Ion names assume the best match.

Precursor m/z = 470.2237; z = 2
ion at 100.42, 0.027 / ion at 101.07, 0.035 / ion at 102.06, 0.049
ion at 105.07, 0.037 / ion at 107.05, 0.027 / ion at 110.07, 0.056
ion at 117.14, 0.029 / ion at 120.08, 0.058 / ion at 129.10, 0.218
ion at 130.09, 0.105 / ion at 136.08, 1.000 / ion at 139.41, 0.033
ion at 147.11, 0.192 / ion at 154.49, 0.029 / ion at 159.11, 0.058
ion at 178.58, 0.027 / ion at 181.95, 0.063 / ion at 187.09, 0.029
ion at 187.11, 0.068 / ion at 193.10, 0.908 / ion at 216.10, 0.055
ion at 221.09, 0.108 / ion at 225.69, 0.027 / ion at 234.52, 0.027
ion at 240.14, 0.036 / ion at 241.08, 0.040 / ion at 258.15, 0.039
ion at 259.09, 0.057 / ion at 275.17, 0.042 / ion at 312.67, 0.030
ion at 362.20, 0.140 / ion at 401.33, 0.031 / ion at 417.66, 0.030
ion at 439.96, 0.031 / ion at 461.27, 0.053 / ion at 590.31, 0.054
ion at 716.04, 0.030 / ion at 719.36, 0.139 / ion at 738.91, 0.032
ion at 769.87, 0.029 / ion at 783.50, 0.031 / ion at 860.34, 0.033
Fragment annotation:
147.11 y1
275.17 y2
362.20 y3
461.27 y4
590.31 y5
719.36 y6
221.09 b2
129.10 y1-H2O
130.09 y1-NH3
258.15 y2-NH3
193.10 a2
159.11 internal VS-CO
187.11 internal VS
216.10 internal SQ
241.08 internal EE-H2O
259.09 internal EE
101.07 imm(Q)
102.06 imm(E)
136.08 imm(Y)
Matches:
1) GYEEVSQK 99%
Mods: none; Elemental formula: C40H62N10O16; Monoisotopic mass: 938.4345 Da; Bonds covered: 6 of 7; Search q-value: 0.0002; Protein match: Ubiquitin thioesterase otulin (Otulin, Q3UCV8); Residues: 109-116; Residues whose order the peaks leave open: G1-Y2

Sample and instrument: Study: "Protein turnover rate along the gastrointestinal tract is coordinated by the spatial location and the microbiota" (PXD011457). The sample comes from Mus musculus. The sample: fraction: SAX fraction pH 3. The protein sample was treated with trypsin for digestion. Note that fragmentation was by HCD.